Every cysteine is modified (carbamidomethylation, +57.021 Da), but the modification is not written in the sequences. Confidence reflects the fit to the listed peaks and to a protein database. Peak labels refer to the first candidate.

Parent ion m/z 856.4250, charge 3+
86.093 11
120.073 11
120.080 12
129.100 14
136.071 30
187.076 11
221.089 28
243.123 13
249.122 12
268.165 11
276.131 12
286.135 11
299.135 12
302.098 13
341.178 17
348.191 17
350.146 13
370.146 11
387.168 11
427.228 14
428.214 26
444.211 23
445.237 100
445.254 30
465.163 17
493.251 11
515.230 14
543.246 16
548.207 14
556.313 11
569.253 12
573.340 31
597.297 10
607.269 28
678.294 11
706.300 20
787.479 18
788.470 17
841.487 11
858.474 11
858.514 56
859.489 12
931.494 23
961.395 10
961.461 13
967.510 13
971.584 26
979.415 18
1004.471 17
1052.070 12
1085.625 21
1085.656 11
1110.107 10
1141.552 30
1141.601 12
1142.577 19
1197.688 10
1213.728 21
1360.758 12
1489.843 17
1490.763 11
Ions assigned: 348.191 = y3; 445.237 = y4; 573.340 = y5; 787.479 = y7; 858.514 = y8; 971.584 = y9; 1085.625 = y10; 1360.758 = y12; 931.494 = y17++; 1052.070 = y20++; 221.089 = b2; 465.163 = b4; 706.300 = b7; 979.415 = b10; 427.228 = y4-H2O; 428.214 = y4-NH3; 556.313 = y5-NH3; 841.487 = y8-NH3; 961.395 = b10-H2O; 299.135 = int PSN; 302.098 = int GED; 86.093 = L/I immonium; 120.080 = F immonium
Interpretation: YGEDGLAGESVEFQNLATLKPSNK
P(correct): 99%
Mods: none | Elemental formula: C112H175N29O40 | Calculated mass: 2566.2551 Da | Mass error: -0.8 ppm | Share of listed intensity explained: 48% | Precursor neutral mass: 2566.253 Da | Residues the ladder does not order: Y1-G2, E3-D4, G5-A7, G8-S10, V11-E12, F13-Q14, T18-L19, S22-K24

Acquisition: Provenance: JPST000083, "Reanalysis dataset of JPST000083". Derived from Homo sapiens. Recorded for this sample: strain: 414C2 induced pluripotent stem cell line; material: cells. The protease here was trypsin. Measured on TripleTOF 5600.